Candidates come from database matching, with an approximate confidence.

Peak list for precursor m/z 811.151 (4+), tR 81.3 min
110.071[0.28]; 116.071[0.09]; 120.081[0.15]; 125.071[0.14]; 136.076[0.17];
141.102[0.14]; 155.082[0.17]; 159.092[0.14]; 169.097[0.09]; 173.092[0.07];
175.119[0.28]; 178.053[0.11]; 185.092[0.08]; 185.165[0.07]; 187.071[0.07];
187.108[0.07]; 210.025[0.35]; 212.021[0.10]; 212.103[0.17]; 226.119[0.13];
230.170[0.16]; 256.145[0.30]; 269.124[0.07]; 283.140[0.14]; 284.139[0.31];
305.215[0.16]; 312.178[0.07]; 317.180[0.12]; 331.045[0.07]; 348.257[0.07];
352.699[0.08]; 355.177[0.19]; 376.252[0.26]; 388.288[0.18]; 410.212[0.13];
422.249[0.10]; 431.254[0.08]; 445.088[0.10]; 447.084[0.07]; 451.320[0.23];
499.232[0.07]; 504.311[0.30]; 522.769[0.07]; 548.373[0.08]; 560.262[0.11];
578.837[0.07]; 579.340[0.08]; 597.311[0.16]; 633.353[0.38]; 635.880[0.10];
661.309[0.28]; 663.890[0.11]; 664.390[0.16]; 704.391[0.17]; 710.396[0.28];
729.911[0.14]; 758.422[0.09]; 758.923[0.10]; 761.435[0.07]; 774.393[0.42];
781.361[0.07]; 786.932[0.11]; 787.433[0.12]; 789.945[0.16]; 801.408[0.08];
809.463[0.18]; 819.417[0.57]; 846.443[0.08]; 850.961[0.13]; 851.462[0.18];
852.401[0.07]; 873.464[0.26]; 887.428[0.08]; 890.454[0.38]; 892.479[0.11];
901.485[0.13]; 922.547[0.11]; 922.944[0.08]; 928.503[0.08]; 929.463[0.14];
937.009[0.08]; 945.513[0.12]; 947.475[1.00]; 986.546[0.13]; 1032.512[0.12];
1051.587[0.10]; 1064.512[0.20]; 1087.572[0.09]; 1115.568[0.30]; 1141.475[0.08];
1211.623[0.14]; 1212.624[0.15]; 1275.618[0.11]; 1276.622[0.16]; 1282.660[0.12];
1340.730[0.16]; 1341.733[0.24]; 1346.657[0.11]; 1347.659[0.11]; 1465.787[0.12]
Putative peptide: (tmtpro)-AQEADAGPAPWASGPNAAC(cam)ELVLTTM(ox)HR 99%
Mods: a TMTpro tag on the N-terminus, carbamidomethylation on C19 and oxidation on M26; Bond coverage: 18 of 27; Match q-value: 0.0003; Source protein: Rab11 family-interacting protein 5 (Rab11fip5, Q8R361); Protein positions: 88-115; Protein's organism: Mus musculus; Precursor neutral mass: 3240.575 Da; Order not shown by the fragments: P8-A9, W11-A17, C19-E20, T25-M26
Labelled peaks:
y1	175.119
y2	312.178
y4	560.262
y5	661.309
y6	774.393
y7	873.464
y8	986.546
y10	1275.618
y11	1346.657
b1	376.252
b2	504.311
b3	633.353
b4	704.391
b5	819.417
b6	890.454
b7	947.475
b9	1115.568
b10	1212.624
y5-CH4SO	597.311
y6-CH4SO	710.396
y7-CH4SO	809.463
y8-CH4SO	922.547
y9-CH4SO	1051.587
y10-CH4SO	1211.623
y11-CH4SO	1282.660
b5-H2O	801.408
b7-H2O	929.463
a1	348.257
a9	1087.572
internal-AGP	226.119
internal-GPN	269.124
internal-PNA	283.140
internal-APW	355.177
internal-PWASG	499.232
imm H	110.071
imm W	159.092
tag ion	305.215
y10+i	1276.622
y11+i	1347.659

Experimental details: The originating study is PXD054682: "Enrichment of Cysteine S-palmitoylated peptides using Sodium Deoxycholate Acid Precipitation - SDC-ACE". Species listed for the study: Acyrthosiphon pisum and Mus musculus. The sample: material: tissue membrane protein fraction (pooled TMT mix of six tissues); tmt channels: kidney, heart, brain, liver, brown adipose tissue, white adipose tissue (2 replicates each), tissue mixture; extract: SDC-ACE enriched de-palmitoylated peptides; method: TMTpro labelling, high pH RP fractionation, Orbitrap Exploris 480, HCD; fraction: high pH fraction 05. Proteins were proteolysed with trypsin. The fragments were produced by HCD.